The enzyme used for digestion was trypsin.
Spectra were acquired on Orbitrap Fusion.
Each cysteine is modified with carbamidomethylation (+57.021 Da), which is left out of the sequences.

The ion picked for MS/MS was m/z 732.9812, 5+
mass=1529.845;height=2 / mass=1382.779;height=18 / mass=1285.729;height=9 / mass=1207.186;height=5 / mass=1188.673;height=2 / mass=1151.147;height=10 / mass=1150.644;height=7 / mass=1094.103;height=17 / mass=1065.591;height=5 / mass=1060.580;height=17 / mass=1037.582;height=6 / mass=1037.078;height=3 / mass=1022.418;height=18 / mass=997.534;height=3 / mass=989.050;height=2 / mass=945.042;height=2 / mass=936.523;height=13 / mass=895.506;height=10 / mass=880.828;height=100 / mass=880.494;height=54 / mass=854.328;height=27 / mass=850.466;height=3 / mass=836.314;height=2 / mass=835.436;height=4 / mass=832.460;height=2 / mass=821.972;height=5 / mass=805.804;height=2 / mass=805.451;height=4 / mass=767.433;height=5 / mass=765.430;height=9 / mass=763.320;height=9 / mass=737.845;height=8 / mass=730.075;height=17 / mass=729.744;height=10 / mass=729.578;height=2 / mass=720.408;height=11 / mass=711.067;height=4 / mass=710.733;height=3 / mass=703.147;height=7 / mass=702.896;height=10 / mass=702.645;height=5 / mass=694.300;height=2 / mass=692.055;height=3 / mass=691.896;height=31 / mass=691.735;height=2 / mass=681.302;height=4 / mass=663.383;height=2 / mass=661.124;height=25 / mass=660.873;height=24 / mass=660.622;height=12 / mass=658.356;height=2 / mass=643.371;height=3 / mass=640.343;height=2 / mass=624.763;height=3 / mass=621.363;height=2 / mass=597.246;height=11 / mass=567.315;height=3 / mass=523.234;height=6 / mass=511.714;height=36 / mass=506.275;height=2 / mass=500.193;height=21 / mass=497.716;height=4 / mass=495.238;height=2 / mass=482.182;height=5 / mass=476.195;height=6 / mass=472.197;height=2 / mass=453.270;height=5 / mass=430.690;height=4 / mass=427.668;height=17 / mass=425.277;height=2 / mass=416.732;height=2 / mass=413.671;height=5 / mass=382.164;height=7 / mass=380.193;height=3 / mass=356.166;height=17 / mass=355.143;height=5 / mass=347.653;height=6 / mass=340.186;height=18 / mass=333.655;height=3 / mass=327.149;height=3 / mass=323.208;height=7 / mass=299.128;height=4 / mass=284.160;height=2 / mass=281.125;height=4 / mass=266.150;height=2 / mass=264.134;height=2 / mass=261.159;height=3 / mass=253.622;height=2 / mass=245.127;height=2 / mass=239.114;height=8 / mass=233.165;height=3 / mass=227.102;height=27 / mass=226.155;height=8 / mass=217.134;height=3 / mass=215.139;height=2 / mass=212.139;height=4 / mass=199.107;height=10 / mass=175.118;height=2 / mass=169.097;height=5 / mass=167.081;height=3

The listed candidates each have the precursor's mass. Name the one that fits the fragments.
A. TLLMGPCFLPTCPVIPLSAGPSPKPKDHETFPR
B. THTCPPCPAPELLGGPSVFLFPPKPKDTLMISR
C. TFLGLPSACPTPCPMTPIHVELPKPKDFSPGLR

B = THTCPPCPAPELLGGPSVFLFPPKPKDTLMISR. The matched b and y ions number 2 for A, 39 for B and 2 for C.

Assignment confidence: 0.99
Interpreted peaks: y1+ +R 175.118, y4+ +MIS 506.275, y6+ +TL 720.408, y7+ +D 835.436, y9+ +PK 1060.580, y10+ +K 1188.673, y11+ +P 1285.729, y11++ 643.371, y12+ +P 1382.779, y12++ 691.896, y13+ +F 1529.845, y13++ 765.430, y14++ +L 821.972, y15++ +F 895.506, y16++ +V 945.042, y18++ +PS 1037.078, y19++ +G 1065.591, y19+++ 710.733, y20++ +G 1094.103, y20+++ 729.744, y21++ +L 1150.644, y21+++ 767.433, y22++ +L 1207.186, y24+++ +PE 880.494, y26+++ +PA 936.523, b2+ +TH 239.114, b4+ +TC 500.193, b5+ +P 597.246, b5++ 299.128, b6+ +P 694.300, b6++ 347.653, b7+ +C 854.328, b7++ 427.668, b8++ +P 476.195, b9+ +A 1022.418, b9++ 511.714, b11++ +PE 624.763, b12++ +L 681.302, b13++ +L 737.845, y2-NH3+ 245.127, b4-H2O+ 482.182, b7-H2O+ 836.314, a4+ 472.197, precursor-NH3^5 729.578, int(PA) 169.097, int(PE-CO) 199.107, int(TL) 215.139, int(PK) 226.155, int(PE) 227.102, int(FL-CO) 233.165, int(FL) 261.159, int(PAP) 266.150, int(PSV) 284.160, int(PPK) 323.208, int(PEL) 340.186, int(CPP) 355.143, int(PELL) 453.270, int(PPCPA) 523.234, int(PELLGG) 567.315, int(PAPELL) 621.363, int(PPKPKD) 663.383, y19+++ iso1 711.067, y20+++ iso1 730.075, y24+++ iso1 880.828, y18++ iso1 1037.582, y21++ iso1 1151.147